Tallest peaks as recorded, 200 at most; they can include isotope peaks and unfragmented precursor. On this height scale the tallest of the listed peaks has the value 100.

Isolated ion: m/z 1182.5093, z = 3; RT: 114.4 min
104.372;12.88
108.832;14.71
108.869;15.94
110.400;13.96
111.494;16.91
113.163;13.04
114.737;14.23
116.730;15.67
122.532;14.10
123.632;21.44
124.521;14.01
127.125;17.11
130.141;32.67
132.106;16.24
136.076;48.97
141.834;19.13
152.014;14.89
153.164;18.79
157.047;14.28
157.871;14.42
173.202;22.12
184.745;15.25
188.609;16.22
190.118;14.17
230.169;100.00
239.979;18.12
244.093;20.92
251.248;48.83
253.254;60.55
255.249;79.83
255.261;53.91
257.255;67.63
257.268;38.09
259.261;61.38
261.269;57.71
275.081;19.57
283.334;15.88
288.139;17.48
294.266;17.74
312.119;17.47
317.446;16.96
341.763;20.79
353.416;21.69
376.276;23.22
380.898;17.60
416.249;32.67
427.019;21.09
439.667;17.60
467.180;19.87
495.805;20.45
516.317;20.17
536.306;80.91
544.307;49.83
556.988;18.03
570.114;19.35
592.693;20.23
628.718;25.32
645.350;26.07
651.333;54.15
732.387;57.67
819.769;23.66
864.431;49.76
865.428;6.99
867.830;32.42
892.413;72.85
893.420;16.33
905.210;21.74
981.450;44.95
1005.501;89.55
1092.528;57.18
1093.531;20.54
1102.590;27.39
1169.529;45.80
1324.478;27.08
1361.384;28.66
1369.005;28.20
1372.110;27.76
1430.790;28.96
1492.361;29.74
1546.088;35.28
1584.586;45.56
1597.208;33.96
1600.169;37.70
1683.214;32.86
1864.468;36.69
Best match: (+229.16)-WQTSC(+57.02)LSC(+57.02)GGDSYTTDQEASTSQDDC(+57.02)K(+229.16)
Certainty: 90%
Precursor mass error: -0.3 ppm; Matched intensity: 36%; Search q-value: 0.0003; Source protein: Uncharacterized protein (MGAL_10B058600, A0A8B6F3H4); Residues: 1004-1030; Observed mass: 3544.506 Da
Fragment assignments: y1 376.276, y2 536.306, y3 651.333, y6 981.450, y8 1169.529, b1 416.249, b2 544.307, b3 645.350, b4 732.387, b5 892.413, b6 1005.501, b7 1092.528, a2 516.317, int(C(+57.02)GG) 275.081, int(DSYT) 467.180, immonium Y 136.076, intact tag 230.169, reporter 127.125, reporter 130.141, b5 M+1 893.420, b7 M+1 1093.531

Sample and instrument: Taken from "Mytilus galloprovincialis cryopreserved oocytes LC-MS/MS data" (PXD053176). Species of origin: Mytilus galloprovincialis. The sample: material: oocytes; multiplexed conditions: seawater control, DMSO 1.5 M, ethylene glycol 1.5 M, each cryoprotectant with flash freezing or monitored slow freezing; fraction: 3. Digestion was done with trypsin. Instrument of acquisition: LTQ Orbitrap Elite.